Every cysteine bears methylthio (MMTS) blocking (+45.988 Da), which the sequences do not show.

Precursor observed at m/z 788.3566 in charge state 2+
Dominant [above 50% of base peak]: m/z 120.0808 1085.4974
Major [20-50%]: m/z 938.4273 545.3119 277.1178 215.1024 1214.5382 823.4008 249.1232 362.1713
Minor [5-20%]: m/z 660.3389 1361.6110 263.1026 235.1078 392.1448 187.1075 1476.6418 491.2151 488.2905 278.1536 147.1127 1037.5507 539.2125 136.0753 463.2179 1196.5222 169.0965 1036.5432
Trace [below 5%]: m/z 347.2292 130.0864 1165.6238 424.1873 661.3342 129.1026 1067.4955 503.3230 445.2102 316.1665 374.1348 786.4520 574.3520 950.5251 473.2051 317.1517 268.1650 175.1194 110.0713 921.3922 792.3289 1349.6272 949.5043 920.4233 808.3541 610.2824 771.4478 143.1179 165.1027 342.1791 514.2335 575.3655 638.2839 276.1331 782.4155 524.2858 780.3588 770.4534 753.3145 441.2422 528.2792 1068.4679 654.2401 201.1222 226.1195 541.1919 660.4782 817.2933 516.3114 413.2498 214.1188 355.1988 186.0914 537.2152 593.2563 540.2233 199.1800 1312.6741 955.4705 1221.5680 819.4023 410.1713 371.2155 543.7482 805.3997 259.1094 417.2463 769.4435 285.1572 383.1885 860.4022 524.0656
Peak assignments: 147.1127 y1 +K, 278.1536 y2 +M, 488.2905 y4 +PL, 545.3119 y5 +G, 660.3389 y6 +D, 823.4008 y7 +Y, 938.4273 y8 +D, 1085.4974 y9 +F, 1214.5382 y10 +E, 1361.6110 y11 +F, 1476.6418 y12 +D, 215.1024 b2 +VD, 362.1713 b3 +F, 491.2151 b4 +E, 638.2839 b5 +F, 753.3145 b6 +D, 129.1026 y1-H2O, 130.0864 y1-NH3, 528.2792 y5-NH3, 805.3997 y7-H2O, 920.4233 y8-H2O, 1067.4955 y9-H2O, 1068.4679 y9-NH3, 1196.5222 y10-H2O, 473.2051 b4-H2O, 187.1075 a2, 463.2179 a4, 249.1232 int. FE-CO, 259.1094 int. FE-H2O, 268.1650 int. GPL, 277.1178 int. FE, 374.1348 int. DFE-H2O, 392.1448 int. DFE, 424.1873 int. FEF, 539.2125 int. DFEF, 541.1919 int. FDYD, 120.0808 immonium F, 136.0753 immonium Y
Top candidate: VDFEFDYDGPLMK
Estimated probability: 99%
Also possible: none found
Modifications: none
Monoisotopic mass: 1574.6963 Da
Precursor error: +1.5 ppm
Explained intensity: 80%
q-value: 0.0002
Source protein: 4-aminobutyrate aminotransferase, mitochondrial (Abat, P50554)
Location: 35-47
Protein's organism: Rattus norvegicus
Precursor neutral mass: 1574.699 Da
Residues whose order the peaks leave open: P10-L11
Looks chimeric with: DFFQSYGNVVELR, charge 2, m/z 787.39; its peaks: 175.1194 y1, 263.1026 b2, 410.1713 b3, 417.2463 y3, 516.3114 y4, 786.4520 y7, 949.5043 y8, 1036.5432 y9

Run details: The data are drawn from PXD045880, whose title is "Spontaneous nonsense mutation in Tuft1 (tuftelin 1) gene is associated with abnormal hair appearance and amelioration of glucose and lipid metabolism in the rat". The origin of the sample is Rattus norvegicus. Recorded for this sample: strain: BXH6 recombinant inbred; material: liver; genotype: Tuft1 nonsense mutant. Enzymatic digestion was performed using trypsin. MS/MS on Orbitrap Exploris 480, fragmentation by HCD.